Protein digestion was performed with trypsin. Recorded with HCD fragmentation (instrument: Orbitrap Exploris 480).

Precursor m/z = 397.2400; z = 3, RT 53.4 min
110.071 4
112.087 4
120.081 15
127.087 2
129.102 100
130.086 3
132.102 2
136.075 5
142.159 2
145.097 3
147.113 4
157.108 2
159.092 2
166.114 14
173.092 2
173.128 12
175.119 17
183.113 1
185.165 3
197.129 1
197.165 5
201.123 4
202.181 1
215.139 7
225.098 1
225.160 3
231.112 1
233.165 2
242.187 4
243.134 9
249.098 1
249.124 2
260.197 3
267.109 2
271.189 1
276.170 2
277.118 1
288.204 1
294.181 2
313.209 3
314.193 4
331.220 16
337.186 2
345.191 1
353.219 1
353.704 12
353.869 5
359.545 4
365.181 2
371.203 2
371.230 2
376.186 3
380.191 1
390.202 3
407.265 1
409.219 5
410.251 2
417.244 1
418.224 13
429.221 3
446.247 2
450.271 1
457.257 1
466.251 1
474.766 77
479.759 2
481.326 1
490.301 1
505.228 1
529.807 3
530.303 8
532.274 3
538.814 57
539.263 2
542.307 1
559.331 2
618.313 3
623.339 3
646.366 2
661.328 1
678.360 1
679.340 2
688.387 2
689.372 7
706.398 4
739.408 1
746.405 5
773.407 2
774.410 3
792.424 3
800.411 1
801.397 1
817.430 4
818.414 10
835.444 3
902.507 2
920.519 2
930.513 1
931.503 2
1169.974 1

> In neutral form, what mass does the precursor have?
1188.698 Da, which is the difference m/z − 1.00728 multiplied by 3.

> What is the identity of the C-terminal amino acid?
That is arginine (R).

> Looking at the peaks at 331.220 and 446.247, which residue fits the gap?
That is a gap of 115.027, so it matches aspartate (D) (residue mass 115.027).

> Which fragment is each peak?
y1 at 175.119 | y2 at 331.220 | y2++ at 166.114 | y3 at 446.247 | y4 at 559.331 | y5 at 706.398 | y5++ at 353.704 | y6 at 835.444 | y6++ at 418.224 | y7++ at 474.766 | y8++ at 538.814 | y8+++ at 359.545 | b2 at 242.187 | y1-H2O at 157.108 | y2-H2O at 313.209 | y2-NH3 at 314.193 | y3-NH3 at 429.221 | y4-NH3 at 542.307 | y5-H2O at 688.387 | y5-NH3 at 689.372 | y5-NH3++ at 345.191 | y6-H2O at 817.430 | y6-NH3 at 818.414 | y6-H2O++ at 409.219 | y7-H2O at 930.513 | y7-NH3 at 931.503 | y7-NH3++ at 466.251 | y8-H2O++ at 529.807 | y8-NH3++ at 530.303 | b2-NH3 at 225.160 | int. IE-CO at 215.139 | int. IE at 243.134 | int. EF-CO at 249.124 | int. EF at 277.118 | int. KIE-H2O at 353.219 | int. KIE at 371.230 | int. FLD at 376.186 | int. IEF at 390.202 | int. EFLD at 505.228 | Imm-R-NH3 at 112.087 | Imm-F at 120.081

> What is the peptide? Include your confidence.
IKIEFLDRR
Certainty: 99%